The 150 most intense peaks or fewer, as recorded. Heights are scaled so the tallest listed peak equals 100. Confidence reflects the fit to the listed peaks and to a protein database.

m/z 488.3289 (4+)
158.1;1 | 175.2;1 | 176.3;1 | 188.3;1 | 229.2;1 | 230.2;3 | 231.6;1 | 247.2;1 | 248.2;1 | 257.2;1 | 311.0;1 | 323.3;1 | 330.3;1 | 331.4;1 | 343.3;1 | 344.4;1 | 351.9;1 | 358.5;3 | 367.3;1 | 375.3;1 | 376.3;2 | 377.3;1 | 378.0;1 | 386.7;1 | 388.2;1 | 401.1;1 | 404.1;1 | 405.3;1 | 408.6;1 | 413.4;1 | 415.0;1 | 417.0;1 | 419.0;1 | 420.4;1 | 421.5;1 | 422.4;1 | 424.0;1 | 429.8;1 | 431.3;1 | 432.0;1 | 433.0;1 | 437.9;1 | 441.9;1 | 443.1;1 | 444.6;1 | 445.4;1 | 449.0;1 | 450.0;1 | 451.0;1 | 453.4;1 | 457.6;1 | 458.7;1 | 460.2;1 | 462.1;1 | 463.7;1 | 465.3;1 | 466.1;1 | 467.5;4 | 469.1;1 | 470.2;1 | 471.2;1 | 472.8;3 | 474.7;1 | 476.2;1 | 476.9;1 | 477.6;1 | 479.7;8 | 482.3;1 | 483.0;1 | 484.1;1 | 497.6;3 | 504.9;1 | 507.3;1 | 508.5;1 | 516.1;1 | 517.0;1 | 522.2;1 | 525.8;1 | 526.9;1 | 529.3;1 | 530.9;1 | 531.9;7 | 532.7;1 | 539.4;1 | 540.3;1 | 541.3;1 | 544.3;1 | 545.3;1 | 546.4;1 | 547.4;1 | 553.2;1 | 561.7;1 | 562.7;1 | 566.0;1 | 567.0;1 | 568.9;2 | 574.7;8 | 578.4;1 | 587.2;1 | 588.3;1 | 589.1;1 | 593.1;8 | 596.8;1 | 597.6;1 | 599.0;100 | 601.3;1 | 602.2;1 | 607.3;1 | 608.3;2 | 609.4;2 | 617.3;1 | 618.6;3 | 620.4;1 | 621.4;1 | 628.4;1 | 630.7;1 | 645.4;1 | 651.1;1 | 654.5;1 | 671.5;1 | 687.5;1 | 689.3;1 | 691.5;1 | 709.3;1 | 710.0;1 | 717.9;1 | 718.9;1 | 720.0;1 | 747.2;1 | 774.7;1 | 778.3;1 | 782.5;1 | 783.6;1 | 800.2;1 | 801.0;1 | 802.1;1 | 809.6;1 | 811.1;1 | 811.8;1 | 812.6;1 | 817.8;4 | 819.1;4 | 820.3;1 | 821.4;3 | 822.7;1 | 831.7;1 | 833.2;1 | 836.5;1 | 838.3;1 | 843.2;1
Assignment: [TMT6plex]-QK[TMT6plex]LEFLK[TMT6plex]K[TMT6plex] - 90%
Modifications: a TMT 6/10/11-plex tag on the N-terminus, a TMT 6/10/11-plex tag on K2, a TMT 6/10/11-plex tag on K7 and a TMT 6/10/11-plex tag on K8
Chemical formula: C81[13C]16H164N16[15N]4O20
Calculated mass: 1949.2849 Da
Explained intensity: 7%
Bonds covered: 4 of 7
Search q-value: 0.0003
Protein match: Transmembrane 9 superfamily member 2 (TM9SF2, Q99805)
Protein positions: 137-144
Residues whose order the peaks leave open: L3-E4, F5-K7
Explained peaks: 376.3 y1, 497.6 y4^2, 618.6 y6^2, 531.9 y7^3, 377.3 y1 13C

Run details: The sample originates from Homo sapiens. Recorded for this sample: run type: fraction series; material: hiPSC-derived pancreatic endocrine cells and adult pancreatic islets (mixed in TMT pool); extract: basic pH reversed-phase peptide fraction. Digestion protease: trypsin. The peptide ions were fragmented by CID; the mass spectrometer was Orbitrap Fusion. Expect fragment mass errors of up to 0.5 m/z.